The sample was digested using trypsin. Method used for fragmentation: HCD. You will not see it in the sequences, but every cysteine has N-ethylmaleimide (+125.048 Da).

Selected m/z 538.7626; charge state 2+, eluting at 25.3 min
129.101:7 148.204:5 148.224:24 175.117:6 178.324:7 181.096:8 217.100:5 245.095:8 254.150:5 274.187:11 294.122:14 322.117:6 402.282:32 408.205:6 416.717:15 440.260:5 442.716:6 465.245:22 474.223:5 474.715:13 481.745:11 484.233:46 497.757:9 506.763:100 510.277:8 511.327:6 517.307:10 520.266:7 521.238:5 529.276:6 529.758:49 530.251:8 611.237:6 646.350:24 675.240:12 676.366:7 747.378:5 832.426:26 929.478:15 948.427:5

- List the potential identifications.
  M[Oxidation]PWEDVRK - secure

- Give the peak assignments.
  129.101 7 y1-18
148.204 5 ?
148.224 24 ?
175.117 6 ?
178.324 7 ?
181.096 8 b2-64
217.100 5 a2
245.095 8 b2
254.150 5 ?
274.187 11 ?
294.122 14 ?
322.117 6 ?
402.282 32 y3
408.205 6 y6-17^2
416.717 15 y6^2
440.260 5 ?
442.716 6 ?
465.245 22 y7^2
474.223 5 ?
474.715 13 ?
481.745 11 ?
484.233 46 ?
497.757 9 ?
506.763 100 precursor-64^2
510.277 8 ?
511.327 6 ?
517.307 10 y4
520.266 7 ?
521.238 5 ?
529.276 6 ?
529.758 49 precursor-18^2
530.251 8 precursor-17^2
611.237 6 ?
646.350 24 y5
675.240 12 b5
676.366 7 ?
747.378 5 ?
832.426 26 y6
929.478 15 y7
948.427 5 ?

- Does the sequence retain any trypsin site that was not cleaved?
  The count is 1, after R7.